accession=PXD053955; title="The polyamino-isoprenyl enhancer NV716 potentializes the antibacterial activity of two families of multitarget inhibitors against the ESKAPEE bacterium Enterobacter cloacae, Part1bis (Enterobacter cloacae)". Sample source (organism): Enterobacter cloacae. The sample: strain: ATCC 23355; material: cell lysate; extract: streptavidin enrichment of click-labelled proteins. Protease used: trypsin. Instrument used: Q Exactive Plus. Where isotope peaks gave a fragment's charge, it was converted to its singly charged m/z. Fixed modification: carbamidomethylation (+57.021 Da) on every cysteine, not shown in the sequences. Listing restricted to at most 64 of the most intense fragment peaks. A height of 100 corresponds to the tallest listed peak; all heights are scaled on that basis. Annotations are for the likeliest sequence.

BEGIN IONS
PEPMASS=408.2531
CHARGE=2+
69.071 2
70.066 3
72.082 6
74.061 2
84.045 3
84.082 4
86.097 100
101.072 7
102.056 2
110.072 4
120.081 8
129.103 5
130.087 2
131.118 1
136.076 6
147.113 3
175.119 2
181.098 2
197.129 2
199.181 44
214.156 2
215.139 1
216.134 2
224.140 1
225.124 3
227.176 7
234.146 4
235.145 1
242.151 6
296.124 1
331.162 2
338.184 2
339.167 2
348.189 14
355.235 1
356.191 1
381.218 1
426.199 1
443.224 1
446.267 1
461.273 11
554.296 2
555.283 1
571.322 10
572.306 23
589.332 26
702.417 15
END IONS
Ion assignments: {"y1": 147.113, "y2": 234.146, "y3": 348.189, "y4": 461.273, "y5": 589.332, "y6": 702.417, "b2": 227.176, "b3": 355.235, "y1-18": 129.103, "y1-17": 130.087, "y2-18": 216.134, "y3-17": 331.162, "y5-18": 571.322, "y5-17": 572.306, "a2": 199.181, "int. IQ-28": 214.156, "int. IQ": 242.151, "int. QIN": 356.191, "int. QINS": 443.224, "Q-17 immonium": 84.045, "K-17 immonium": 84.082, "L/I immonium": 86.097, "Q immonium": 101.072}
Best candidate: LIQINSK
Chance of being right: 0.50
Other possibilities: IIQINSK (confidence 0.50)
Measured neutral mass: 814.492 Da